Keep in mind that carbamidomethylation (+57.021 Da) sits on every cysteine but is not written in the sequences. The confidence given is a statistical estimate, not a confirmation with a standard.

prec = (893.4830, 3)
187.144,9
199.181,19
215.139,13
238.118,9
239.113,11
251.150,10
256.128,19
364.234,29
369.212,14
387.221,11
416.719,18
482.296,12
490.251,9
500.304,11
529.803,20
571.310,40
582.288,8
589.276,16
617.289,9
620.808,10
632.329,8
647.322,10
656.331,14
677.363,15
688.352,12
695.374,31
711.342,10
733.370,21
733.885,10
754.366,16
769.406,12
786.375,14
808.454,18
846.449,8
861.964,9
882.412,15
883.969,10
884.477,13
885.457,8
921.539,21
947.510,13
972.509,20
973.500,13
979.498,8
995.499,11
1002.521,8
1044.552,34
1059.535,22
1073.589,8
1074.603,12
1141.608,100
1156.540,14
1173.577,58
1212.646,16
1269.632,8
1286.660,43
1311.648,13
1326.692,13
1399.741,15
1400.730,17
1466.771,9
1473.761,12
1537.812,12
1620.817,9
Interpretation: IIHTTEILHFFNAPPTITEDQIK (fairly high)
Bonds covered: 14 of 22; Protein: RRM domain-containing protein (DPMN_095701, A0A9D4L8E1); Organism: Dreissena polymorpha; Precursor neutral mass: 2677.427 Da
Peak labels:
187.144	internal TI-CO
199.181	a_2
215.139	internal TI
239.113	internal HT
251.150	internal IH
364.234	b_3
529.803	b_9(2+)
571.310	y_10(2+)
632.329	y_5
677.363	b_6-H2O
695.374	b_6
733.370	y_6
733.885	b_12(2+)
769.406	b_13(2+)
808.454	b_7
846.449	y_7
921.539	b_8
947.510	y_8
1044.552	y_9
1141.608	y_10
1212.646	y_11
1326.692	y_12
1466.771	b_12
1473.761	y_13
1537.812	b_13
1620.817	y_14

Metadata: The analysed material came from Dreissena polymorpha. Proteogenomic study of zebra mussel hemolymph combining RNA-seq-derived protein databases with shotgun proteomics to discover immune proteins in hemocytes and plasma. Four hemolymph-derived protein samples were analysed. The peptides result from digestion with trypsin. Instrument for these spectra: Q Exactive.